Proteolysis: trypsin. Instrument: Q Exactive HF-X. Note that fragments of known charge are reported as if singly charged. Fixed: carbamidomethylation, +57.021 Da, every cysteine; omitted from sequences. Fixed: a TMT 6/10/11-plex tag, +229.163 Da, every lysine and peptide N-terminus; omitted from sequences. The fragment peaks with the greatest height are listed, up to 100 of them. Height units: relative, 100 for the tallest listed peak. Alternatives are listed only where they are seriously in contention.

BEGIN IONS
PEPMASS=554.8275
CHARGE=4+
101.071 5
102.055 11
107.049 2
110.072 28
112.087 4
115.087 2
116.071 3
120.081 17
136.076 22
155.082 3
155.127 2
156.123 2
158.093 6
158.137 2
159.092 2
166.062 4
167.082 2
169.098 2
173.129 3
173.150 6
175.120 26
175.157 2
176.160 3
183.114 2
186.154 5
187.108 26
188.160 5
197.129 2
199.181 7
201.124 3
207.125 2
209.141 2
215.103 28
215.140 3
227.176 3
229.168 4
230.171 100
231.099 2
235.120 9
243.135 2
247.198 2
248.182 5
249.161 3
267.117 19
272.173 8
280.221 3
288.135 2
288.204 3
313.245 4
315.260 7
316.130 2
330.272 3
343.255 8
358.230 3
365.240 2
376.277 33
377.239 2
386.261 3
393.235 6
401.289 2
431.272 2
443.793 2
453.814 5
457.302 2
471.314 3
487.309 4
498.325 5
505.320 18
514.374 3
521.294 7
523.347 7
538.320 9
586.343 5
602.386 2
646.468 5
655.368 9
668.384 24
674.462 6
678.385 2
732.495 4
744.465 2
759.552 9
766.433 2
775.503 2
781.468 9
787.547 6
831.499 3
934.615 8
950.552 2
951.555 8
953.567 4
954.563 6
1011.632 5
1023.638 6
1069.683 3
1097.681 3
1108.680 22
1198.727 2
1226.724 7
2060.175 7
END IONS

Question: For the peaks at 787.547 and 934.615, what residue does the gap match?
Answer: The gap is 147.068, which matches phenylalanine (F), residue mass 147.068.

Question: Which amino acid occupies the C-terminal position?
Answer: The residue is arginine (R).

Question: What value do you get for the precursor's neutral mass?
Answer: By the relation M = (m/z − 1.00728) × 4, M is 2215.281 Da.

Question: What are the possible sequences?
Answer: KSIFYEEELSKR
Assignment confidence: firm

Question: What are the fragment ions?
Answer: 102.06 E immonium; 112.09 R-NH3 immonium; 120.08 F immonium; 136.08 Y immonium; 158.09 y1-NH3; 175.12 y1; 230.17 intact tag; 431.27 y5^2; 602.39 y3-NH3; 646.47 a2; 674.46 b2; 678.39 b7^2; 732.50 y4; 759.55 a3; 787.55 b3; 934.62 b4; 1069.68 a5; 1097.68 b5; 1198.73 a6; 1226.72 b6

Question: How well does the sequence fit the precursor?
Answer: The error is -0.5 ppm relative to the theoretical m/z of 554.8278.

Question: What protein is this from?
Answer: Serine/threonine-protein kinase MRCK alpha (CDC42BPA, Q5VT25), residues 696 to 707.

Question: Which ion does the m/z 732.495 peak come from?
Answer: m/z 732.495 is labelled y4, which refers to the last 4 residues (LSKR), charge 1+.

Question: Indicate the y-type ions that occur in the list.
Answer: y1, y4 and y5.